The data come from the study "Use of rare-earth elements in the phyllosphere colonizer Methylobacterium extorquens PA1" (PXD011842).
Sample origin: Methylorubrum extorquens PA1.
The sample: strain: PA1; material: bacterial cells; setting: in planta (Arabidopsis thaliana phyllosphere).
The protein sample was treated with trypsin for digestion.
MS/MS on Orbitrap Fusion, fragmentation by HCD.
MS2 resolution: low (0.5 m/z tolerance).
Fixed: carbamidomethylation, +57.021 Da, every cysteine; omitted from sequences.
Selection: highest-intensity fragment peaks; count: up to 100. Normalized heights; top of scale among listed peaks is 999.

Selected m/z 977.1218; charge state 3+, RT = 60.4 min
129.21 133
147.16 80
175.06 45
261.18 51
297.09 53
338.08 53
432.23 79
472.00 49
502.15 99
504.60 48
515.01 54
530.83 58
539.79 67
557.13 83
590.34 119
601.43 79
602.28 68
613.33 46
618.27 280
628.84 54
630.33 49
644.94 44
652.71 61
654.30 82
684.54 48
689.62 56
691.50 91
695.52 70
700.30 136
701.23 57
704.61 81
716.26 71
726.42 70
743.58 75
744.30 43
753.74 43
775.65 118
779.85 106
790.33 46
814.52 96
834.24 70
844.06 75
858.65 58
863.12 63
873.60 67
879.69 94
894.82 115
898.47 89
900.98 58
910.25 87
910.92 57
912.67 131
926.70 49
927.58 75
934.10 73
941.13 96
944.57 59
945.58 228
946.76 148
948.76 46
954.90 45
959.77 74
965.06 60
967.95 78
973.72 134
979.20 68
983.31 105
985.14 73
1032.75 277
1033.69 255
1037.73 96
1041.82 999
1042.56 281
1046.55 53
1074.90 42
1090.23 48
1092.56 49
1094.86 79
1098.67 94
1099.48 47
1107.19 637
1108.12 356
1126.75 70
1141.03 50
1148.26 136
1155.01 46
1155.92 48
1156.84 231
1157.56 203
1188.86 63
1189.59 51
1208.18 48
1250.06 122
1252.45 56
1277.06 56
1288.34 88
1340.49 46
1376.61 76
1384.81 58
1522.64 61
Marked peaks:
y1-H2O	129.21
y1	147.16
a2	175.06
y2	261.18
b4	432.23
y4	502.15
a5	590.34
b5	618.27
y5	630.33
b6-NH3	700.30
b6-NH3 13C	701.23
y12++ or b12++	704.61
y6	743.58
y7	858.65
y23+++ or b16-H2O++	910.25
y8	945.58
y8 13C	946.76
y18-H2O++	1032.75
y18++	1041.82
y9	1092.56
y19++	1107.19
y20++	1156.84
y21++	1250.06
b13	1522.64
Possible identities:
* SDDNWVMPGKNYDSNNFSDLKQINK (confidence 99%)
Calculated monoisotopic mass: 2928.3348 Da
Mass error: +3.0 ppm
Explained intensity: 41%
Backbone bonds with an ion: 13 of 24
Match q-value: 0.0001
Observed mass: 2928.344 Da
Residues whose order the peaks leave open: S1-N4, P8-D13, S14-N16, Q22-I23